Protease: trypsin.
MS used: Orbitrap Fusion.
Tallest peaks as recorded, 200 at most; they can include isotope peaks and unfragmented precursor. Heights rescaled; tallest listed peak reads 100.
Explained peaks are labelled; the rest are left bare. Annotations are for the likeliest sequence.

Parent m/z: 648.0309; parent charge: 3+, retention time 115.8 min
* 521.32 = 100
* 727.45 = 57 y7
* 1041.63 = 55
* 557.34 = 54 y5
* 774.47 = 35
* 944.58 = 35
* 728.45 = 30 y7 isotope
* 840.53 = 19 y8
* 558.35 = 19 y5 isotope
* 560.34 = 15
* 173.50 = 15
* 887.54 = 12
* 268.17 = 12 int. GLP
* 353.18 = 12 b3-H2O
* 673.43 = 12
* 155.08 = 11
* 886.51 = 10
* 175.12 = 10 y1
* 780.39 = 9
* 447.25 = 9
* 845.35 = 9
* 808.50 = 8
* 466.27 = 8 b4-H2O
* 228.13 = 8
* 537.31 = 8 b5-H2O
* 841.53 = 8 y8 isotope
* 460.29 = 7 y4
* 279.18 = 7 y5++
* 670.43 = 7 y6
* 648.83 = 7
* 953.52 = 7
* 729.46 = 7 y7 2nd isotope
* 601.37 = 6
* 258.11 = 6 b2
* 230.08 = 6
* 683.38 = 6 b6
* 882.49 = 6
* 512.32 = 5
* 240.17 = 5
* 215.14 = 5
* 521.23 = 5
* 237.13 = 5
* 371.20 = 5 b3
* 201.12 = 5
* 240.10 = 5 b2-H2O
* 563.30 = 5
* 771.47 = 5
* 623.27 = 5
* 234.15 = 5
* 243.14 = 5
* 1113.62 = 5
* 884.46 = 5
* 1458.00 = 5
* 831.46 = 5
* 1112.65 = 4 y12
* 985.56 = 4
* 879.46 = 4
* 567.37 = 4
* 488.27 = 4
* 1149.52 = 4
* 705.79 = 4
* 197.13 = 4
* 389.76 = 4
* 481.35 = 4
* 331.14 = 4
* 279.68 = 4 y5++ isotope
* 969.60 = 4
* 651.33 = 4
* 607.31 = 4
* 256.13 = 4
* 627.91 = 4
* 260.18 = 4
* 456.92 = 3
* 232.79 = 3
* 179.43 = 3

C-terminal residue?
It is arginine (R).

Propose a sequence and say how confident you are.
EQLLAQFGSGALGLPALTR (almost certain)

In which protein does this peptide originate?
Epiplakin (A0A8D0NKH7), residues 2559 to 2577 (shared; other genes: 4).

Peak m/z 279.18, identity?
Ion y5++ is the peak at m/z 279.18: the last 5 residues (PALTR), charge 2+.

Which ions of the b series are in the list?
b2, b3 and b6.